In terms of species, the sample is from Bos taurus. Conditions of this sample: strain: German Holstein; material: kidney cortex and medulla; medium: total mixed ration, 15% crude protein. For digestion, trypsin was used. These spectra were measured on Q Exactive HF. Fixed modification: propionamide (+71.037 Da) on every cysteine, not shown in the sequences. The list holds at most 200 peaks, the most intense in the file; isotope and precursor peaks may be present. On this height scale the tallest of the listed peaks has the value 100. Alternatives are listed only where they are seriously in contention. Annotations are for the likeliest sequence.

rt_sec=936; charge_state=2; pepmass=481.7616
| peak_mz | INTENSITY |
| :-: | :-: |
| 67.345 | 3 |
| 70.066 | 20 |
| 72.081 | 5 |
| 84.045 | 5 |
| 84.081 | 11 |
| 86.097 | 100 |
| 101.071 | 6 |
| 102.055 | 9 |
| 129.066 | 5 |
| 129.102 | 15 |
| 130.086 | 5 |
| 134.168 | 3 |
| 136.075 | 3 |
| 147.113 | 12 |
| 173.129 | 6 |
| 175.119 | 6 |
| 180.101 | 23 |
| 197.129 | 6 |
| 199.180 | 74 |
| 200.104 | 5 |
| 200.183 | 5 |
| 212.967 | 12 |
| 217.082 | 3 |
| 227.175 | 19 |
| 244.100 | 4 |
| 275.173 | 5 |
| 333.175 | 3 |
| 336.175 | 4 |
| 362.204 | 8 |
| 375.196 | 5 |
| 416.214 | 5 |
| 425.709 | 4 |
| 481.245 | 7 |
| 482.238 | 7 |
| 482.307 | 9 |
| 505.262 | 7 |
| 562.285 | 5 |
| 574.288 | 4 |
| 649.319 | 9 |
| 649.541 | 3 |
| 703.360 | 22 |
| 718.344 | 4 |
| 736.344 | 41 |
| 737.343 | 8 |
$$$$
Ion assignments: 147.113 [y1 +K]; 275.173 [y2 +Q]; 362.204 [y3 +S]; 562.285 [y5 +AE]; 649.319 [y6 +S]; 736.344 [y7 +S]; 227.175 [b2 +LL]; 129.102 [y1-H2O]; 130.086 [y1-NH3]; 718.344 [y7-H2O]; 416.214 [y8-H2O++]; 199.180 [a2]; 217.082 [ES internal]; 84.045 [immonium E-H2O]; 84.081 [immonium K-NH3]; 86.097 [immonium L/I]; 101.071 [immonium Q]; 102.055 [immonium E]; 200.183 [a2 isotope]; 737.343 [y7 isotope]
First choice: LLSSAESQK
Confidence in the match: 99%
Next best: none found
Mods: none
Chemical formula: C40H71N11O16
Mass error: +0.6 ppm
Intensity explained: 66%
Bond coverage: 6 of 8
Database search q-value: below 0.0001
Protein: Focadhesin (FOCAD, A0A3Q1MN26)
Location: 391-399